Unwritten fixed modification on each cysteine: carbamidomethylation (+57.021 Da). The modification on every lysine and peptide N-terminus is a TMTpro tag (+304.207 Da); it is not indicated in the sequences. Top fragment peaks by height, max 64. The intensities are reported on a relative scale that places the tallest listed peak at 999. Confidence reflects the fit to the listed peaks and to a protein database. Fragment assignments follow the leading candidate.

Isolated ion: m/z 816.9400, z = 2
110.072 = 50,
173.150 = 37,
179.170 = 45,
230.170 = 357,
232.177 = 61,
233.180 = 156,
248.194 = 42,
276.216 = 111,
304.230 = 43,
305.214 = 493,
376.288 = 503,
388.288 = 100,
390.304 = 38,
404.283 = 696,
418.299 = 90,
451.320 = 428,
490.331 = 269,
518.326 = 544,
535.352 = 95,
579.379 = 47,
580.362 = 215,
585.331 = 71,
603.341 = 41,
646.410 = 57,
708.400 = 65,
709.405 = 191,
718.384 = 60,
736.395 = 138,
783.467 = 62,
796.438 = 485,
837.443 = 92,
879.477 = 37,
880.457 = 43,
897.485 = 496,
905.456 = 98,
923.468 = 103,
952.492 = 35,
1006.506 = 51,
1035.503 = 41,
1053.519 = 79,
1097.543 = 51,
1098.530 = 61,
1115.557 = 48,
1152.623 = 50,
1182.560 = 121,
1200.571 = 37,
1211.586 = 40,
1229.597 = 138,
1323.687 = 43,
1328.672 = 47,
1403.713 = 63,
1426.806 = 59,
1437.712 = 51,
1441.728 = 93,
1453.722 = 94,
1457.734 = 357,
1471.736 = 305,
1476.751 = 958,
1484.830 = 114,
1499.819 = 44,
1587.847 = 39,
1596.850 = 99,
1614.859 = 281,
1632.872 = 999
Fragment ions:
305.21	intact tag
376.29	a1
404.28	b1
451.32	y1
490.33	a2
518.33	b2
580.36	y2
708.40	a3
709.41	y3
718.38	b3-H2O
736.40	b3
796.44	y4
837.44	b4
879.48	y5-H2O
880.46	y5-NH3
897.49	y5
1035.50	b6-H2O
1053.52	b6
1097.54	y6-H2O
1098.53	y6-NH3
1115.56	y6
1182.56	b7
1211.59	y7-H2O
1229.60	y7
1632.87	parent
Assignment: VNW(diox)TSEEK [fairly confident]
Theoretical neutral mass: 1631.8652 Da
Mass error: +0.2 ppm
Intensity explained: 58%
Cleavages seen: 7 of 7
Taxon: Python bivittatus
Residues the ladder does not order: none

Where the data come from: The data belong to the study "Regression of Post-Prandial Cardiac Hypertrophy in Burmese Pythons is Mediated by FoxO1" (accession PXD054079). The sample derives from Python bivittatus. Ventricle lysed in SDS buffer, reduced/alkylated, SP3 digestion with Lys-C/trypsin, TMTpro 16-plex labelling, high-pH reversed-phase fractionation into 12 fractions, nano C18 LC on Q Exactive HF-X, HCD MS2 data-dependent top-15. Sample details: material: heart ventricle tissue; mixed: pooled feeding timepoints (TMT multiplex). Protease used: trypsin. Data acquired on Q Exactive HF-X. Peaks come from MaxQuant's processed lists, in which most multiply charged fragments are given as 1+.